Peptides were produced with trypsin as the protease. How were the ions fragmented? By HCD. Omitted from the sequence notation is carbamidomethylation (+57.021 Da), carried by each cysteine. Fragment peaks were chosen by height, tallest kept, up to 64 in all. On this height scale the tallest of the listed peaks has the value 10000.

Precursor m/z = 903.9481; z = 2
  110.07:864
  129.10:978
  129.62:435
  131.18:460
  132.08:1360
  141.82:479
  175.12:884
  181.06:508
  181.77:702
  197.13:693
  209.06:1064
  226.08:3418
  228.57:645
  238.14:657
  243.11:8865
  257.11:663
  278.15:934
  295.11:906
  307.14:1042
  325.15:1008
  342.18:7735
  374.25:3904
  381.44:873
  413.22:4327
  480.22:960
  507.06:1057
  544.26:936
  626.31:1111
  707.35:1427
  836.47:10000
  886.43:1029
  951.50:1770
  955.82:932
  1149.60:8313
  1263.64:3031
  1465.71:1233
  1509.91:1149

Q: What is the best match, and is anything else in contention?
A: NQVAMNPTN[Deamidated]TVFDAKR
Est. probability: 0.99

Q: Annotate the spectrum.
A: 175.12 (y1), 226.08 (b2-NH3), 243.11 (b2), 325.15 (b3-NH3), 342.18 (b3), 374.25 (y3), 413.22 (b4), 544.26 (b5), 836.47 (y7), 951.50 (y8), 1149.60 (y10), 1263.64 (y11), 1465.71 (y13)

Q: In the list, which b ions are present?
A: b2, b3, b4 and b5.

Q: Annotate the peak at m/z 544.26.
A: At m/z 544.26 the ion is b5, which denotes the first 5 residues (NQVAM), charge 1+.